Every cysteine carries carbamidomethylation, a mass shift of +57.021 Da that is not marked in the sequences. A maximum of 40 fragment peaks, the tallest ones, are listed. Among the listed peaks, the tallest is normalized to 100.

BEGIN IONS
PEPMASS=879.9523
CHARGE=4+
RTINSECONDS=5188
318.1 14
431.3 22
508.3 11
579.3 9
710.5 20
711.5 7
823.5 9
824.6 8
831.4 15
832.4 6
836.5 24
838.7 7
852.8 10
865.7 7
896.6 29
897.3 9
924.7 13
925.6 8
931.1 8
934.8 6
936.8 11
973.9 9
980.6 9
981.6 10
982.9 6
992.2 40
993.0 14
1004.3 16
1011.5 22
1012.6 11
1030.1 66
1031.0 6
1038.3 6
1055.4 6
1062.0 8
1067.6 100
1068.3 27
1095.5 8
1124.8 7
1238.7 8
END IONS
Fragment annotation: 992.2 is y26 3+ | 836.5 is b21 3+ | 1011.5 is y9 | 431.3 is b3 | 710.5 is y6 | 831.4 is b7 | 318.1 is b2 | 924.7 is y8 | 1012.6 is y9 13C | 936.8 is b24 3+ | 508.3 is y4 | 852.8 is y15 2+ | 579.3 is y5 | 823.5 is y7 | 973.9 is y17 2+ | 925.6 is y8 13C | 1238.7 is y11 | 1124.8 is y10 | 711.5 is y6 13C | 832.4 is b7 13C
Candidate peptides:
- FK(ac)LLGDDPKEEEKLESHLQNLSTLMAPTYK - 0.80
- (ac)-FKLLGDDPKEEEKLESHLQNLSTLMAPTYK - 0.20
The doubt is over which residue is modified.
Protein match: Methylcytosine dioxygenase TET2 (TET2, Q6N021)
Position in protein: 1309-1338
Precursor neutral mass: 3515.780 Da

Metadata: Digest: trypsin. Measured on LTQ Orbitrap Elite (CID). MS2 resolution: low (0.5 m/z tolerance).